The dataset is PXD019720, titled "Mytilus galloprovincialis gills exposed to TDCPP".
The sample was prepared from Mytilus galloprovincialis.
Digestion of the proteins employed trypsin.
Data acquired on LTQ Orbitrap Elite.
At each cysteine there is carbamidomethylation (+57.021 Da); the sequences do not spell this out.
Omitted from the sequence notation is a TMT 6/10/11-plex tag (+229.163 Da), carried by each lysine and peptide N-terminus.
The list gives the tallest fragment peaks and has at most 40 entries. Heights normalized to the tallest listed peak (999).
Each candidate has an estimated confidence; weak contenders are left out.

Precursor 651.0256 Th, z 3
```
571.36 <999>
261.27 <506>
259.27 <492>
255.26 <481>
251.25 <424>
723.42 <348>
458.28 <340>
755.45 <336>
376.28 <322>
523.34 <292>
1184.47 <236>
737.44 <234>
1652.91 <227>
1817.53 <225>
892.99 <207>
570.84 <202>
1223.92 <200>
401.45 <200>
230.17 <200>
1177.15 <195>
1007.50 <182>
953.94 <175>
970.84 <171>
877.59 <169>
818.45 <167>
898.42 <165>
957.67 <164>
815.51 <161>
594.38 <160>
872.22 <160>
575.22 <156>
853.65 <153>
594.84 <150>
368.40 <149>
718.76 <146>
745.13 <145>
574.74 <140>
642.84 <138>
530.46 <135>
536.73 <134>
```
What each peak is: 571.36 b3 | 723.42 y4 | 458.28 b2 | 755.45 b5 | 376.28 y1 | 523.34 y2 | 737.44 b5-H2O | 230.17 cleaved tag | 594.38 y3
Best candidate: EVIPSVNEMEAFK (very high)
Molecular formula: C82[13C]8H145N17[15N]2O26S
Theoretical neutral mass: 1950.0538 Da
Precursor error: +0.6 ppm
Intensity explained: 33%
Bond coverage: 7 of 12
Residues whose order the peaks leave open: E1-V2, P4-S5, V6-M9